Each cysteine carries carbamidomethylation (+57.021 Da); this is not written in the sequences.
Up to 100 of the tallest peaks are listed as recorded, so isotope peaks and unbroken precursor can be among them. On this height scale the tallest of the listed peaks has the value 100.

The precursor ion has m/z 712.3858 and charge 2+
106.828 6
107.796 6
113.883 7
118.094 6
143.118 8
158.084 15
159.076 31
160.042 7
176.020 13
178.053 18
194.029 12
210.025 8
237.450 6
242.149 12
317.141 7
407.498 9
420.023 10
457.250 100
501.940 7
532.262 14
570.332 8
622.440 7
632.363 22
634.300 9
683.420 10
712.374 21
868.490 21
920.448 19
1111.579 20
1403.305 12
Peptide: GIAADGANALLPANR - 0.90
Modified residues: none
Chemical formula: C60H102N20O20
Calculated mass: 1422.7579 Da
Precursor error: -0.6 ppm
Explained intensity: 40%
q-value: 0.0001
Source protein: RNA polymerase II-associated protein 3 (RPAP3, Q9H6T3)
Residues: 308-322
Stretches of unproven order: G1-A3, D5-A7, N8-A9, P12-R15
Peak identities: 143.118 is a2; 242.149 is b3; 457.250 is y4; 570.332 is y5; 683.420 is y6; 868.490 is y8; 1111.579 is y11

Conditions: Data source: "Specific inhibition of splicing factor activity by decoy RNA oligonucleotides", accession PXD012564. The specimen is from Homo sapiens. Recorded for this sample: strain: HEK293; material: nuclear extract; extract: biotinylated RNA oligonucleotide pull-down. Proteins were subjected to digestion with trypsin. The instrument in this experiment was Q Exactive. Processing: isotope clusters collapsed and converted to charge 1; other peaks left as measured.